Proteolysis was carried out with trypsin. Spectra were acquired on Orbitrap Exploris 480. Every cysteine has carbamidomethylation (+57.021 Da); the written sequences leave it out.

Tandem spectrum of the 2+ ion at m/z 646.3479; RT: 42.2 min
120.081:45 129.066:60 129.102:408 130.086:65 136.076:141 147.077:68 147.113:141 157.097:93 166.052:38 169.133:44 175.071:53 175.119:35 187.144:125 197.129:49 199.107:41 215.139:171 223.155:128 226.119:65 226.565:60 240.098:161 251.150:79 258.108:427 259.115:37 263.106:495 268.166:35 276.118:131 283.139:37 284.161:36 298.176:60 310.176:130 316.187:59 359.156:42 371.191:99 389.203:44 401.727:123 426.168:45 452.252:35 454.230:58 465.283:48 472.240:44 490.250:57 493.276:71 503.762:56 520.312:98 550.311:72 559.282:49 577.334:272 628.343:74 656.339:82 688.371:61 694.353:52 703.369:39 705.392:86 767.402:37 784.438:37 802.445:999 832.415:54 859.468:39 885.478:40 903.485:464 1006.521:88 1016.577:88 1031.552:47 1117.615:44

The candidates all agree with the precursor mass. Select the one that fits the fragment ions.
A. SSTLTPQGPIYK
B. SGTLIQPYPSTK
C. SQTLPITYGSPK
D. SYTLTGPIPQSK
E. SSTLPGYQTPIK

A, that is, SSTLTPQGPIYK. Matched b and y ions: 15 for A, 1 for B, 1 for C, 1 for D and 8 for E.

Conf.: very high
Marked peaks: [(129.102, "y1-H2O"), (130.086, "y1-NH3"), (136.076, "imm(Y)"), (147.077, "a2"), (147.113, "y1"), (175.071, "b2"), (187.144, "int. TL-CO"), (197.129, "int. TL-H2O"), (199.107, "int. TP"), (215.139, "int. TL"), (226.119, "int. PQ"), (258.108, "b3-H2O"), (268.166, "int. GPI"), (276.118, "b3"), (283.139, "int. PQG"), (298.176, "int. TLT-H2O"), (310.176, "y2"), (316.187, "int. TLT"), (371.191, "b4-H2O"), (389.203, "b4"), (401.727, "y7²⁺"), (452.252, "y8²⁺"), (472.240, "b5-H2O"), (490.250, "b5"), (493.276, "int. PQGPI"), (520.312, "y4"), (550.311, "y10-H2O²⁺"), (577.334, "y5"), (656.339, "int. PQGPIY"), (688.371, "y6-NH3"), (705.392, "y6"), (802.445, "y7"), (885.478, "y8-H2O"), (903.485, "y8"), (1016.577, "y9"), (1117.615, "y10")]